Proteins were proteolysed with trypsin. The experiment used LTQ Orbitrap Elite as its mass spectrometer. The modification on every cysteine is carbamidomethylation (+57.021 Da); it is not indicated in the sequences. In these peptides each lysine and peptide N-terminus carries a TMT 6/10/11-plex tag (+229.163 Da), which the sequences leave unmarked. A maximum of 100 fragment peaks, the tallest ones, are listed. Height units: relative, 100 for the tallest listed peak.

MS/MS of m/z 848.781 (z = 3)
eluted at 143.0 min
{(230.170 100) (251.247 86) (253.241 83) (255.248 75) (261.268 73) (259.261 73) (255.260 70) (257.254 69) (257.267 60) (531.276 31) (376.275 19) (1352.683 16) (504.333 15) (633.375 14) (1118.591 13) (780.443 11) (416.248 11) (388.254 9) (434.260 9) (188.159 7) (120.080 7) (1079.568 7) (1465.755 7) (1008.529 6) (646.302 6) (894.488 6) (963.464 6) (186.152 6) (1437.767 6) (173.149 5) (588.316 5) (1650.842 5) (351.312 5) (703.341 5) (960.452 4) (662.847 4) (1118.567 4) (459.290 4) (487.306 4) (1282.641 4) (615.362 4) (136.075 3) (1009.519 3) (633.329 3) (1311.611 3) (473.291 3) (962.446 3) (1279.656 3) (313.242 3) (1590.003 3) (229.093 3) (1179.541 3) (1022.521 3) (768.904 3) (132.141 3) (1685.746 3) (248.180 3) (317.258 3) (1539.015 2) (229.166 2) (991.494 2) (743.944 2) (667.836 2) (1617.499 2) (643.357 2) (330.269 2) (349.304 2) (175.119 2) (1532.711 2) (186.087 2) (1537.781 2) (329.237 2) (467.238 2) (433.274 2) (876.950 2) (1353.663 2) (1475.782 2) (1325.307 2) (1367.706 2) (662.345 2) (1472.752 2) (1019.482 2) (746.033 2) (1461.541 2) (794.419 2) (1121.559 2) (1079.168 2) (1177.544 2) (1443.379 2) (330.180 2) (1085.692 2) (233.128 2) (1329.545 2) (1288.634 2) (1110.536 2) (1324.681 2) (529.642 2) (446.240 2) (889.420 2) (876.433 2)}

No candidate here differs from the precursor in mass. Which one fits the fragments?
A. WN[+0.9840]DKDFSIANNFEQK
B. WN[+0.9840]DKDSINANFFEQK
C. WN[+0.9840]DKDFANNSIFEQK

Option A. Matched fragment ions of the b and y series: 16 for A, 8 for B and 9 for C.

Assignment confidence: 99%
Assignments: imm. F (120.080) | cleaved tag (230.170) | y1 (376.275) | a1 (388.254) | b1 (416.248) | y2-NH3 (487.306) | y2 (504.333) | b2 (531.276) | y8-NH3^2+ (588.316) | y3-H2O (615.362) | b6^2+ (633.329) | y3 (633.375) | b3 (646.302) | b7-H2O^2+ (667.836) | b9^2+ (768.904) | y4 (780.443) | y5 (894.488) | y6-NH3 (991.494) | y6 (1008.529) | y7 (1079.568) | b5 (1118.591) | b7 (1352.683) | a8 (1437.767) | b8 (1465.755) | b10 (1650.842)